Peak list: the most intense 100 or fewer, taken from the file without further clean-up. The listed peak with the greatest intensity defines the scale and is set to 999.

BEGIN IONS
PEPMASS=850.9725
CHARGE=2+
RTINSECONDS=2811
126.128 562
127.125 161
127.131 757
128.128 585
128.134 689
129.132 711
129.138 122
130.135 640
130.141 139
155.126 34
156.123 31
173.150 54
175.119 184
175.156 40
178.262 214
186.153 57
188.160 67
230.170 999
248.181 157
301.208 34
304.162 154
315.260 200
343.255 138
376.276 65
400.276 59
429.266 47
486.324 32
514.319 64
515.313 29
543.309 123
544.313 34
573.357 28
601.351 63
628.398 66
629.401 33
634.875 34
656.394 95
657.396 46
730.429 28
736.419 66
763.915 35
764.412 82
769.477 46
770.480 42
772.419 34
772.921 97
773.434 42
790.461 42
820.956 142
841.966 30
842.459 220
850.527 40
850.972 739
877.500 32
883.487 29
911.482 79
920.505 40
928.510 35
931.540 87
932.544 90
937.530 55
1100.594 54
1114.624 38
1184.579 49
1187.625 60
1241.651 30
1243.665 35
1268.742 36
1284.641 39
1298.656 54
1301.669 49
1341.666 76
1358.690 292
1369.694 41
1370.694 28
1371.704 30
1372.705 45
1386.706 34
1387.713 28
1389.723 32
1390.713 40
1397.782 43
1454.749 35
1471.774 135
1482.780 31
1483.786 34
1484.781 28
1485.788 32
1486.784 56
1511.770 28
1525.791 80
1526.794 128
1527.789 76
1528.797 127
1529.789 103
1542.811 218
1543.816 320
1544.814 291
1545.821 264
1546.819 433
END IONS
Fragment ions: 175.119 y1, 304.162 y2, 790.461 y4, 937.530 y5, 1100.594 y6, 1187.625 y7, 1301.669 y8, 1358.690 y9, 343.255 b1, 400.276 b2, 514.319 b3, 601.351 b4, 764.412 b5, 911.482 b6, 1268.742 b7, 634.875 b7²⁺, 1397.782 b8, 763.915 b9²⁺, 773.434 y4-NH3, 920.505 y5-NH3, 1284.641 y8-NH3, 1341.666 y9-NH3, 315.260 a1, 486.324 a3, 573.357 a4, 736.419 a5, 883.487 a6, 841.966 precursor-H2O²⁺, 842.459 precursor-NH3²⁺, 850.972 precursor²⁺, 230.170 whole tag, 126.128 reporter, 127.125 reporter, 127.131 reporter, 128.128 reporter, 128.134 reporter, 129.132 reporter, 129.138 reporter, 130.135 reporter, 130.141 reporter
First choice: (tmt)-IGNSYFK(tmt)EER [0.99]
Theoretical neutral mass: 1699.9299 Da | Error: +0.3 ppm | Backbone bonds with an ion: 9 of 9 | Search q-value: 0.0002 | Observed mass: 1699.930 Da | Residues the ladder does not order: none

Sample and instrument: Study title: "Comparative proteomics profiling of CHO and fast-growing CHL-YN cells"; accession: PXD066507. The sample analysed here came from Cricetulus griseus. Enzymatic digestion was performed using trypsin. Acquisition: HCD on Orbitrap Fusion Lumos.